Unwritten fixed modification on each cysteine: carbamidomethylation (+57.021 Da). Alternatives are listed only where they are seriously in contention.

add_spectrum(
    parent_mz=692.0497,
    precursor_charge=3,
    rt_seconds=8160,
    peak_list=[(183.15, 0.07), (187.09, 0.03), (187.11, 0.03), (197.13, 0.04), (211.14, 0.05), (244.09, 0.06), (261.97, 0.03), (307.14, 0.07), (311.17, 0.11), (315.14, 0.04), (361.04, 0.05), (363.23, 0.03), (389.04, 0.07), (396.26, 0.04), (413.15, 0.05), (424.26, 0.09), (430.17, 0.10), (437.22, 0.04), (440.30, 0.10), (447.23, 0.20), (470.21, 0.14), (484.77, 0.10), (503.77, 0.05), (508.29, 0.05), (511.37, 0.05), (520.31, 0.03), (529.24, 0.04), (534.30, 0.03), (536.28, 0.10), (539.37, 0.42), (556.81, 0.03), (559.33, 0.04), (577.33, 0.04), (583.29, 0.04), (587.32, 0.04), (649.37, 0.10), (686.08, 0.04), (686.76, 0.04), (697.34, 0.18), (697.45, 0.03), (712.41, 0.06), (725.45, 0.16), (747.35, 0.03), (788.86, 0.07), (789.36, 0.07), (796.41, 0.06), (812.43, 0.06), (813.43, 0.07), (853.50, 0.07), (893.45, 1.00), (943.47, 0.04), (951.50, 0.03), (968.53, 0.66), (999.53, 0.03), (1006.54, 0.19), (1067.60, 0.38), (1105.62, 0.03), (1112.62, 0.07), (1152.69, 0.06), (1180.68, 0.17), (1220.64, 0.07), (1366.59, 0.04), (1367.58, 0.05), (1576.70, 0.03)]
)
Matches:
* RLGIVWQDVLPVNIYCK at M+1	0.90
PTMs: only the fixed ones | Formula: C96H153N25O24S | Share of listed intensity explained: 78% | From protein: Centromere/kinetochore protein zw10 homolog (ZW10, O43264) | Position in protein: 635-651 | Species: Homo sapiens | Order taken from the database: R1-I4, C16-K17
Assigned peaks: 893.45: y7, 968.53: b8, 539.37: b5, 1067.60: b9, 447.23: y7^2+, 1006.54: y8, 697.34: y5, 1180.68: b10, 725.45: b6, 470.21: y3, 311.17: PVN internal, 430.17: WQD internal, 440.30: b4, 484.77: b8^2+, 424.26: LPVN internal, 307.14: y2, 853.50: b7, 183.15: LP-CO internal, 1220.64: y10, 796.41: y6, 1152.69: a10, 244.09: QD internal, 503.77: y8^2+, 511.37: a5, 211.14: LP internal, 583.29: y4, 197.13: PV internal, 587.32: PVNIY internal, 315.14: WQ internal, 529.24: VWQD internal, 697.45: a6, 363.23: b6^2+, 747.35: PVNIYC internal, 951.50: b8-NH3, 534.30: b9^2+

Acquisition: Organism(s): Homo sapiens. Sample details: run type: fraction series; material: cell lysate tryptic digest; method: 2D SCX-RP UHPLC-MS/MS, long gradients; fraction: SCX 500 mM salt step. The sample was digested using trypsin. Precursor fragmentation: HCD.